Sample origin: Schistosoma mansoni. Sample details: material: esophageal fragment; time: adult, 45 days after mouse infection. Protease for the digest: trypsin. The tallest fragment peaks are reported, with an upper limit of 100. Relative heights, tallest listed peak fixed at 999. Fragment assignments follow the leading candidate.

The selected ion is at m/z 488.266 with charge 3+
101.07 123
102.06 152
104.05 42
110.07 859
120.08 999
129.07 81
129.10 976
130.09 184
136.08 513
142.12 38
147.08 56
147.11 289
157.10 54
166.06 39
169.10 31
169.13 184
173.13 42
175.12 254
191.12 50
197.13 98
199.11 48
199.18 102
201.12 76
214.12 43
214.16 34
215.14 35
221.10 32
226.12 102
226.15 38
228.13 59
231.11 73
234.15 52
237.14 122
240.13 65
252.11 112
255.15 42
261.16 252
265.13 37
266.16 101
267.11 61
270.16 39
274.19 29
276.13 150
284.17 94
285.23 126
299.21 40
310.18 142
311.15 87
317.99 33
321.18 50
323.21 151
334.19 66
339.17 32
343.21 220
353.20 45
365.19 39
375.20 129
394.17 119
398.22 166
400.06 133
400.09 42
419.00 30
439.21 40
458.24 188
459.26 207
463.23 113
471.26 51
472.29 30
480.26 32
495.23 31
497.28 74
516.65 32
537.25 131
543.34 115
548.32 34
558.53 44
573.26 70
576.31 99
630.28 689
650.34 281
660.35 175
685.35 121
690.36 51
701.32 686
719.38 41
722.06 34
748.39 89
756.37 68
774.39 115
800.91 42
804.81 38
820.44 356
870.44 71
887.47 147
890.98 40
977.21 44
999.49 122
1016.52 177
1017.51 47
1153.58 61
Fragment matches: 147.11 is y1, 284.17 is y2, 398.22 is y3, 497.28 is y4, 660.35 is y5, 774.39 is y6, 887.47 is y7, 1016.52 is y8, 1153.58 is y9, 576.31 is b5, 129.10 is y1-H2O, 130.09 is y1-NH3, 266.16 is y2-H2O, 480.26 is y4-NH3, 870.44 is y7-NH3, 999.49 is y8-NH3, 650.34 is b11-NH3²⁺, 548.32 is a5, 334.19 is int PVH, 463.23 is int PVHE, 690.36 is int PVHELN, 102.06 is immonium E, 110.07 is immonium H, 136.08 is immonium Y
Likeliest peptide: IPVHELNYVNHK
Posterior probability: 0.99
Close rivals: -
Modifications: none
Elemental formula: C67H103N19O18
Calculated mass: 1461.7728 Da
Cleavages seen: 9 of 11
Protein: Uncharacterized protein (G4V7X3)
Organism: Schistosoma mansoni
Precursor neutral mass: 1461.776 Da
Specificity: one end was not made by the enzyme
Order not fixed by the main ion series: I1-V3